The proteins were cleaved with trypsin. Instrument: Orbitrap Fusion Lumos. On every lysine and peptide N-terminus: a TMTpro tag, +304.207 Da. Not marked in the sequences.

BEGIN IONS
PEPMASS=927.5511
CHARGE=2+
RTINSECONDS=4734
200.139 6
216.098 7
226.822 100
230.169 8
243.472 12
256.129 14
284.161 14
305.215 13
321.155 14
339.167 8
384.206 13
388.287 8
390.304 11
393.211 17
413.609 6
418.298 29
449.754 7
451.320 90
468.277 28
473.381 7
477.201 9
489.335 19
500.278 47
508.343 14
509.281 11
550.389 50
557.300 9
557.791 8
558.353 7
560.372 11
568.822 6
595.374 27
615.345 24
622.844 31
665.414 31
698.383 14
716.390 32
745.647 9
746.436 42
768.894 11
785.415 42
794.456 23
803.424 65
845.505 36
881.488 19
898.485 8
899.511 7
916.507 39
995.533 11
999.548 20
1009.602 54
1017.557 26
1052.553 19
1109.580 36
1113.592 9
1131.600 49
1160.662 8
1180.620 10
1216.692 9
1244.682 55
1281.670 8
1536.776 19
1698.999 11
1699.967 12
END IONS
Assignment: IAAAN[+0.9840]VPAFVSGK
ID confidence: 0.98
Could also be: none
Modifications: deamidation on N5 | Calculated monoisotopic mass: 1853.0908 Da | Matched intensity: 25% | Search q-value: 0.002 | Observed mass: 1853.088 Da
Marked peaks: 305.215 -> intact tag, 390.304 -> a1, 418.298 -> b1, 451.320 -> y1, 489.335 -> b2, 508.343 -> y2, 560.372 -> b3, 595.374 -> y3, 746.436 -> b5, 845.505 -> b6, 1009.602 -> y7, 1160.662 -> b9